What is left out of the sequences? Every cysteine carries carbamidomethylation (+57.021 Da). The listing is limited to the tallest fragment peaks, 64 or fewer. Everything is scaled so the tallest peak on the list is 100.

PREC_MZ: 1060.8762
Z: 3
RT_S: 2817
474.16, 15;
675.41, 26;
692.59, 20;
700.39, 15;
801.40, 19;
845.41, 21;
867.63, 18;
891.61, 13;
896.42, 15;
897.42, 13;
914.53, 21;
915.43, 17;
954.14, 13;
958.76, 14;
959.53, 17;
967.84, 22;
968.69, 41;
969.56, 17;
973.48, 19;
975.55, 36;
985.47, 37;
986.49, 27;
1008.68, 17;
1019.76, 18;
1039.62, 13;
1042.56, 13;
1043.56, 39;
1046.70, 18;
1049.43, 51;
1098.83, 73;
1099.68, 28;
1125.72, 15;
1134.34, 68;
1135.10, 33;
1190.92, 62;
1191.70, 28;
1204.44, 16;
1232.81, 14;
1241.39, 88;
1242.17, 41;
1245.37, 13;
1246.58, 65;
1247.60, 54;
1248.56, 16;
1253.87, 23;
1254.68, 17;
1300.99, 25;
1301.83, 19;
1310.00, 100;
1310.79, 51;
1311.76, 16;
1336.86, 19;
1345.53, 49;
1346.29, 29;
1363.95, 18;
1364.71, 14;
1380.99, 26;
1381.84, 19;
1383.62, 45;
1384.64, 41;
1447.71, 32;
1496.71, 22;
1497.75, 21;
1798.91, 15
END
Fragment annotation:
* 474.16 = y4
* 675.41 = y6
* 845.41 = y8
* 973.48 = y9
* 1246.58 = y11
* 1383.62 = y12
* 692.59 = y12++
* 1496.71 = y13
* 1019.76 = y18++
* 1098.83 = y20++
* 1134.34 = y21++
* 1190.92 = y22++
* 1241.39 = y23++
* 1310.00 = y24++
* 1345.53 = y25++
* 1380.99 = y26++
* 700.39 = b7
* 801.40 = b8
* 914.53 = b9
* 985.47 = b10
* 1042.56 = b11
* 1204.44 = b23++
* 1253.87 = b24++
* 1447.71 = b28++
* 896.42 = b9-H2O
* 975.55 = y27+++ or y17++
* 986.49 = b10 isotope
* 1247.60 = y11 isotope
* 1384.64 = y12 isotope
* 1497.75 = y13 isotope
Possible sequences: {"ASVYAAHTLAGTSVQNILHWSQAVNSGELR": "99%"}
Error: -1.4 ppm
Intensity explained: 59%
Bond coverage: 18 of 29
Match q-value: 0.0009
Order taken from the database: A1-Y4, S13-I17, W20-S21, N25-S26, G27-E28, L29-R30

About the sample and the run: Conditions of this sample: run type: standard; material: synthetic tryptic peptide pool. MS/MS on Orbitrap Fusion ETD, fragmentation by CID. Fragment m/z values are accurate only to about 0.5. These are synthetic peptides, not a digest.